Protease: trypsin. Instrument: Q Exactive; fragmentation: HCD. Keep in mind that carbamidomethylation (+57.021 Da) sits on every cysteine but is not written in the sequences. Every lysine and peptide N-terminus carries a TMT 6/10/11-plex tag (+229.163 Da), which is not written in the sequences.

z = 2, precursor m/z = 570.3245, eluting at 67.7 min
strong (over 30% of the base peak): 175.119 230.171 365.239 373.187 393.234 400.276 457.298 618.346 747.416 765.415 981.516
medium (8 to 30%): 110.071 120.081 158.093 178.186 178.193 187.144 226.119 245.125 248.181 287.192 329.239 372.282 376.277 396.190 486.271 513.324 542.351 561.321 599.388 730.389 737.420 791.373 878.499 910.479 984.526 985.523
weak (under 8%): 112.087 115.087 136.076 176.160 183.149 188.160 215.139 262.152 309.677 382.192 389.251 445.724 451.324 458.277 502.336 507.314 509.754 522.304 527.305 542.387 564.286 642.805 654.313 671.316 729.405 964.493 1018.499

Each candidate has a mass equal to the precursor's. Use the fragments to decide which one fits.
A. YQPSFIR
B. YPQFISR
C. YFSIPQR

Option B. The number of matched b and y ions is 5 for A, 8 for B and 4 for C.

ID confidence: confident
Peak assignments: 112.087 [imm. R-NH3]; 120.081 [imm. F]; 136.076 [imm. Y]; 158.093 [y1-NH3]; 175.119 [y1]; 230.171 [whole tag]; 245.125 [y2-NH3]; 262.152 [y2]; 365.239 [a1]; 373.187 [internal-PQF]; 393.234 [b1]; 486.271 [internal-PQFI]; 522.304 [y4]; 561.321 [parent-H2O++]; 618.346 [b3]; 729.405 [y6-H2O]; 730.389 [y6-NH3]; 737.420 [a4]; 747.416 [y6]; 765.415 [b4]; 878.499 [b5]